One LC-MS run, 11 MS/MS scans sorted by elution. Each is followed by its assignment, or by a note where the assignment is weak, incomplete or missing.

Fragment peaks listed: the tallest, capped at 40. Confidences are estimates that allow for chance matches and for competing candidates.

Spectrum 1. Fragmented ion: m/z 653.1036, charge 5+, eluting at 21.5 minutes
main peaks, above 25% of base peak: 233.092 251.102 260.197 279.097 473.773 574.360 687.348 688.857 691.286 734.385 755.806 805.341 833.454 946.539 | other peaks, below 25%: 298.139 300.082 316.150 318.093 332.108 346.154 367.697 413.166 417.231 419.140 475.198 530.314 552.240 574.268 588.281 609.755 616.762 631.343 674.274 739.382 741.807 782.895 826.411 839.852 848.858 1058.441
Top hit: YDSSQGKYEHADEVSSTDDSIIVC[Carbamidomethyl]GKEIK isolated at M+1 (firm, 99%)
Modifications: carbamidomethylation on C24
Molecular formula: C137H214N36O54S
Bond coverage: 15 of 28
Species: Roseburia intestinalis
Annotation:
a2 251.102
y2 260.197
b2 279.097
int EVS-H2O 298.139
int DDS-H2O 300.082
int EVS 316.150
int DDS 318.093
int TDD 332.108
int C[Carbamidomethyl]GK 346.154
y6^2+ 367.697
y7^2+ 417.231
int STDD 419.140
y8^2+ 473.773
int C[Carbamidomethyl]GKE 475.198
y9^2+ 530.314
y5 574.360
y11^2+ 631.343
y12^2+ 688.857
b12^2+ 691.286
y6 734.385
y13^2+ 739.382
b13^2+ 755.806
y14^2+ 782.895
b14^2+ 805.341
y15^2+ 826.411
y7 833.454
b15-H2O^2+ 839.852
b15^2+ 848.858
y8 946.539
b9 1058.441

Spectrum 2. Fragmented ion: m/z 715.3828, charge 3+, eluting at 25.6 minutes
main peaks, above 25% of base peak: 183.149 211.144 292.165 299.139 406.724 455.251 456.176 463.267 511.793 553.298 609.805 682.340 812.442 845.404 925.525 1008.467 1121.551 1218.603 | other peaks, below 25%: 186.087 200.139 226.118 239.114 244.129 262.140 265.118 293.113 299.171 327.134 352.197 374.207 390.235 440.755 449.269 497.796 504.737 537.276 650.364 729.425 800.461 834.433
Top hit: FKTHLANLPIYYEYKDK isolated at M+1 (firm, 99%)
Modifications: none
Molecular formula: C103H151N23O27
Bond coverage: 9 of 16
Species: Roseburia intestinalis
Annotation:
int LP-CO 183.149
int AN 186.087
int LP 211.144
int TH 239.114
y2-H2O 244.129
y2 262.140
int YE-CO 265.118
int YK 292.165
int YE 293.113
int YY-CO 299.139
int LAN 299.171
int YY 327.134
int THL 352.197
int PIY 374.207
y3 390.235
b7^2+ 406.724
int YYE 456.176
b8^2+ 463.267
y7^2+ 504.737
b9^2+ 511.793
y4 553.298
y9^2+ 609.805
y5 682.340
b7 812.442
y6 845.404
b8 925.525
y7 1008.467
y8 1121.551
y9 1218.603

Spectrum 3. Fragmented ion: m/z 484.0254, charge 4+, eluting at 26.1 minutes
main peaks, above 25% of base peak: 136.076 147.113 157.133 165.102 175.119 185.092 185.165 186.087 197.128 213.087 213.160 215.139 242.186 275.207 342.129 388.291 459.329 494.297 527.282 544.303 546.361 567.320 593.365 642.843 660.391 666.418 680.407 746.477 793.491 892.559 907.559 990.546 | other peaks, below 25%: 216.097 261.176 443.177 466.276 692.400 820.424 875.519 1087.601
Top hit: VLKVN[Deamidated]DGEGQVLLTYKR (tentative, 60%); or VLKVNDGEGQ[Deamidated]VLLTYKR (speculative, 20%)
The fragments leave the site open.
Annotation for the first candidate:
immonium Y 136.076
y1 175.119
a2 185.165
b2 213.160
y3 466.276
y4 567.320
y5 680.407
y6 793.491
y7 892.559

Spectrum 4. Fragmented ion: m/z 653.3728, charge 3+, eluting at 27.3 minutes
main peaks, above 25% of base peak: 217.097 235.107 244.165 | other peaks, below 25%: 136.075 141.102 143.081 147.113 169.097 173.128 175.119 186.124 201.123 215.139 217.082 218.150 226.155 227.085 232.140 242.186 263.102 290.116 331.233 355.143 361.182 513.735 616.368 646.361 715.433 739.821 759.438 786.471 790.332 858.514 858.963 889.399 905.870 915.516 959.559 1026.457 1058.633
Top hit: IKDETGAK[Carbamidomethyl]VTVLTMGLPK (speculative, 30%)
Annotation:
y1 147.113
y2-H2O 226.155
b2 242.186
y2 244.165
int TMG 290.116
y6 646.361
y7 759.438
y8 858.514
y16^2+ 858.963
y9 959.559
y10 1058.633

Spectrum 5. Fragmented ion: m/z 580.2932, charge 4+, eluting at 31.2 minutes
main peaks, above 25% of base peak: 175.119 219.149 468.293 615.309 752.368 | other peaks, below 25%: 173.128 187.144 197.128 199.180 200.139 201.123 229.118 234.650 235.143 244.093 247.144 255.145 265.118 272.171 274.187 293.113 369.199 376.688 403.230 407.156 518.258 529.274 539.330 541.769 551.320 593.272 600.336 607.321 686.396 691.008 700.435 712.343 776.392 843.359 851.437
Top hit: FVYENLKLDENTVHPDIDR isolated at M+1 (good, 95%); or FVYEN[Deamidated]LKLDENTVHPDIDR (speculative, 5%)
Either deamidation, or the instrument picked a heavier isotope.
Modifications: none
Molecular formula: C103H157N27O34
Bond coverage: 9 of 18
Species: Roseburia intestinalis
Annotation for the first candidate:
int TV-CO 173.128
y1 175.119
int TV 201.123
a2 219.149
int LD 229.118
int EN 244.093
b2 247.144
int YE-CO 265.118
int YE 293.113
y6^2+ 376.688
y3 403.230
int YEN 407.156
y4 518.258
y5 615.309
y17^3+ 691.008
y12^2+ 712.343
y6 752.368
y13^2+ 776.392
y7 851.437

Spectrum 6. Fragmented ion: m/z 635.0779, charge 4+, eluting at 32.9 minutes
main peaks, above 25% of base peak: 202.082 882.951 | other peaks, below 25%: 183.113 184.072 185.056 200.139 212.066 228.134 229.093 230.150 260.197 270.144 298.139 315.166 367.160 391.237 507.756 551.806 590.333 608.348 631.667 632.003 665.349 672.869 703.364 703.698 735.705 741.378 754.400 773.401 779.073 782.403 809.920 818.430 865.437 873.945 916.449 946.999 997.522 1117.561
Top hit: SNINNTKEQYELNRELAQMLK isolated at M+1 (good, 90%); or SNIN[Deamidated]NTKEQYELNRELAQMLK (speculative, 5%)
Either deamidation, or the instrument picked a heavier isotope.
Modifications: none
Molecular formula: C107H178N32O37S
Bond coverage: 14 of 20
Species: Roseburia intestinalis
Annotation for the first candidate:
b2-H2O 184.072
b2-NH3 185.056
int NI-CO 200.139
b2 202.082
int NI 228.134
int NN 229.093
int TK 230.150
y2 260.197
b3-NH3 298.139
b3 315.166
y3 391.237
y9^2+ 551.806
y5 590.333
y10^2+ 608.348
y15^3+ 631.667
y15^3+ isotope 632.003
y16^3+ 665.349
y11^2+ 672.869
y17^3+ 703.364
y17^3+ isotope 703.698
y18^3+ 741.378
y12^2+ 754.400
y19^3+ 779.073
y13-NH3^2+ 809.920
y13^2+ 818.430
y14-H2O^2+ 873.945
y14^2+ 882.951
y15^2+ 946.999
y16^2+ 997.522

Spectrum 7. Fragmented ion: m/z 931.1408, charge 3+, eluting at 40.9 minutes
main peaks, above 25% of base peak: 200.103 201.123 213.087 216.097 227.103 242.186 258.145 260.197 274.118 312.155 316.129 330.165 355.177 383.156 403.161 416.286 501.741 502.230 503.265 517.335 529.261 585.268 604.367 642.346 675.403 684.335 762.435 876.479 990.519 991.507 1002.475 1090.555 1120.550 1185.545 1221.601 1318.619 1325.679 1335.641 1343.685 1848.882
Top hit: VSWESIIKPDSTINTEN[Deamidated]NSASTGVIK (good, 90%)
Modifications: deamidation on N17
Molecular formula: C120H195N31O45
Bond coverage: 14 of 25
Species: Roseburia intestinalis
Annotation:
int SI 201.123
int PD 213.087
int NT 216.097
y2-H2O 242.186
int TGV 258.145
y2 260.197
int SW 274.118
int ESI-H2O 312.155
int WE 316.129
int ESI 330.165
b3-H2O 355.177
int SWE 403.161
y4 416.286
b4 502.230
y5 517.335
y6 604.367
y7 675.403
b6-H2O 684.335
y8 762.435
y9 876.479
y10 991.507
y11 1120.550
y12 1221.601
y13-NH3 1318.619
b12-H2O 1325.679
y13 1335.641
b12 1343.685
y18 1848.882

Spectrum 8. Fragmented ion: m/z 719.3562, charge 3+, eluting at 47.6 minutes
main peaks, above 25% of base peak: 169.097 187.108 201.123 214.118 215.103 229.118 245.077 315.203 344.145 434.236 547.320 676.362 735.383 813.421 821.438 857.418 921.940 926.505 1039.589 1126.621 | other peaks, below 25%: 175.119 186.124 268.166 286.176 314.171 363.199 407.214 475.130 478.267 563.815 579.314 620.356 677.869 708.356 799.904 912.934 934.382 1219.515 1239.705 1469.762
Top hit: DKGM[Oxidation]EIDEVADILETYPAK isolated at M+3 (good, 90%)
Modifications: oxidation on M4
Molecular formula: C93H149N21O35S
Bond coverage: 7 of 18
Annotation:
y2-NH3 201.123
y3 315.203
y4 478.267
y5 579.314
y6 708.356
y7 821.438
b8 934.382
b11 1219.515

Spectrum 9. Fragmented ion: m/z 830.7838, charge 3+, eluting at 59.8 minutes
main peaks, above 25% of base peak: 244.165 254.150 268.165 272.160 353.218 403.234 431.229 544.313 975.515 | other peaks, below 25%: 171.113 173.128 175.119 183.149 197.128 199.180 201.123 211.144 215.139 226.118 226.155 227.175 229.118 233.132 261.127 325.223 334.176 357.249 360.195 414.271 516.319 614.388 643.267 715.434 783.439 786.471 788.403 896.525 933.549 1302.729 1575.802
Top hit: GLTVPLGYIPAGSTNDFATSLGIPK isolated at M+1 (good, 90%)
Modifications: none
Molecular formula: C114H181N27O35
Bond coverage: 9 of 24
Species: Roseburia intestinalis
Annotation:
b2 171.113
int TV-CO 173.128
int PL-CO 183.149
int VP 197.128
int TV 201.123
int PL 211.144
int LT 215.139
int PAG 226.118
y2-H2O 226.155
y2 244.165
b3-H2O 254.150
int PLG 268.165
b3 272.160
int LGY 334.176
b4-H2O 353.218
y3 357.249
y4 414.271
int PLGY 431.229
int PLGYI 544.313
y6 614.388
y7 715.434
b8-H2O 783.439
y8 786.471
y16^2+ 788.403
b9-H2O 896.525
y16 1575.802

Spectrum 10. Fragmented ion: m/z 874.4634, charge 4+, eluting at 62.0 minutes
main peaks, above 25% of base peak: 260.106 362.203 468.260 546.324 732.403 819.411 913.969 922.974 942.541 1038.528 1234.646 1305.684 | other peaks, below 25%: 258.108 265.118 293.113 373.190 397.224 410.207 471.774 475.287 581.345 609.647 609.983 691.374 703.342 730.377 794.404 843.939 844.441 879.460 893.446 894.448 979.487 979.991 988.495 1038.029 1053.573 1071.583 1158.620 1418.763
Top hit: MQIKSDLKDVTAEQVASMVIAYEPIWAIGTGK isolated at M+2 (firm, 99%)
Modifications: none
Molecular formula: C156H254N38O48S2
Bond coverage: 19 of 31
Species: Roseburia intestinalis
Annotation:
int EQ 258.108
b2 260.106
int YE-CO 265.118
int YE 293.113
y4 362.203
b3 373.190
int PIW 397.224
int PIWA 468.260
y9^2+ 471.774
y5 475.287
y6 546.324
int PIWAI 581.345
b6 703.342
b13^2+ 730.377
y7 732.403
b14^2+ 794.404
b15^2+ 843.939
b15^2+ isotope 844.441
b16^2+ 879.460
b17-H2O^2+ 913.969
b17^2+ 922.974
y9 942.541
b18-H2O^2+ 979.487
b18-H2O^2+ isotope 979.991
b18^2+ 988.495
b19^2+ 1038.029
b19^2+ isotope 1038.528
y10-H2O 1053.573
y10 1071.583
b10 1158.620
y11 1234.646
y12 1305.684
y13 1418.763

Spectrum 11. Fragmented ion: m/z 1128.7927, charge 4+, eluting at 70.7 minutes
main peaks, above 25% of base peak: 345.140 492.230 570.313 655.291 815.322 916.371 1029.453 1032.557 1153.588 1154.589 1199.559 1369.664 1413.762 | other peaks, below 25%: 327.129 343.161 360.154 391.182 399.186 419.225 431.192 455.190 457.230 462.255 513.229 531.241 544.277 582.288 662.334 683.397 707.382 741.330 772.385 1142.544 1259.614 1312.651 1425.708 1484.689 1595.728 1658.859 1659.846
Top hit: SVTENPDNQYVQYFNTKPFDALLDVQDGIGLLTC[Carbamidomethyl]YTDEK isolated at M+1 (fair, 70%); or SVTENPDN[Deamidated]QYVQYFNTKPFDALLDVQDGIGLLTC[Carbamidomethyl]YTDEK (speculative, 5%); or SVTENPDNQYVQYFN[Deamidated]TKPFDALLDVQDGIGLLTC[Carbamidomethyl]YTDEK (speculative, 5%)
Either deamidation, or the instrument picked a heavier isotope.
Species: Roseburia intestinalis
Annotation for the first candidate:
int NPD 327.129
int DVQ 343.161
int TEN 345.140
int PFD 360.154
y3 391.182
b4-H2O 399.186
int PFDA 431.192
int PDNQ 455.190
y4 492.230
b5-H2O 513.229
b5 531.241
int PFDAL 544.277
y5 655.291
y6 815.322
y7 916.371
y8 1029.453
y9 1142.544
y10 1199.559
y11 1312.651
y12 1369.664
y13 1484.689
y14-NH3 1595.728

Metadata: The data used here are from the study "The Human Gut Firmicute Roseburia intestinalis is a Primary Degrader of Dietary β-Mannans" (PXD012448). Organism(s): Roseburia intestinalis L1-82. Conditions of this sample: strain: L1-82; genome: PRJNA30005; medium: YCFA with 0.5% glucose; time: mid-exponential phase. The proteins had been digested by trypsin. Instrument and fragmentation method: Q Exactive, HCD.